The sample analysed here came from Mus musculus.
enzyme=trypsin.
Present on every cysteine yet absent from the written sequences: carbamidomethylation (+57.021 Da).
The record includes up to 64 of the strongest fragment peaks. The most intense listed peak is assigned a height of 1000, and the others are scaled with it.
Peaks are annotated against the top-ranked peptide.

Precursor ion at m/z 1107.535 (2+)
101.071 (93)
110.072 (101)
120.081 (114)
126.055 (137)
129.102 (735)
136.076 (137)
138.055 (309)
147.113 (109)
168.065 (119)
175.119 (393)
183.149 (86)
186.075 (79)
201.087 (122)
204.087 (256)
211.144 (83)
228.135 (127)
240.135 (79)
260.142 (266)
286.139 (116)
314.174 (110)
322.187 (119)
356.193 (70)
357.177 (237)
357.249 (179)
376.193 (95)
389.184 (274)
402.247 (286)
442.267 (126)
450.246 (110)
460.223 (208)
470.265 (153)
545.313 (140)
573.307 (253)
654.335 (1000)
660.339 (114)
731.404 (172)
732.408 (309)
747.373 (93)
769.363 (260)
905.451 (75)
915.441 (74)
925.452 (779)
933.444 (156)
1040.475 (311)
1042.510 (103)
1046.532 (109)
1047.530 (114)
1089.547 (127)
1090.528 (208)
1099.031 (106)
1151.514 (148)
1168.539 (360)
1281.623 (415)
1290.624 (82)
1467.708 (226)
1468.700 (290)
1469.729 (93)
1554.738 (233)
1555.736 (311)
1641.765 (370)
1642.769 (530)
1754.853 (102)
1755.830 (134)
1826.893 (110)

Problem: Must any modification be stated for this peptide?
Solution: Negative.

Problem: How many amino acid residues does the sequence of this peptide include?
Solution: A total of 19 residues.

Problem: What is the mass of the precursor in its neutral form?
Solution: Using (m/z − 1.00728) × 2, the mass is 2213.055 Da.

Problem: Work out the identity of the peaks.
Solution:
y1: 175.119
y2: 322.187
y3: 450.246
y5: 654.335
y6: 769.363
y8: 925.452
y9: 1040.475
y10: 1168.539
y11: 1281.623
y12: 1467.708
y13: 1554.738
y14: 1641.765
y15: 1754.853
b2: 260.142
b3: 389.184
b4: 460.223
b5: 573.307
b6: 660.339
b7: 747.373
b8: 933.444
b9: 1046.532
y10-NH3: 1151.514
b8-H2O: 915.441
a5: 545.313
a8: 905.451
precursor-NH3++: 1099.031
internal EA: 201.087
internal EAL: 314.174
internal LQD: 357.177
internal KEAL: 442.267
Q immonium: 101.071
F immonium: 120.081
b9 iso1: 1047.530
y12 iso1: 1468.700
y13 iso1: 1555.736
y14 iso1: 1642.769

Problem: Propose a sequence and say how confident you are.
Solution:
- MKEALSSWLQDGVDGFQFR	very strong, 99%

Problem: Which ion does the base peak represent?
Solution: m/z 654.335 is y5: the last 5 residues (GFQFR), charge 1+.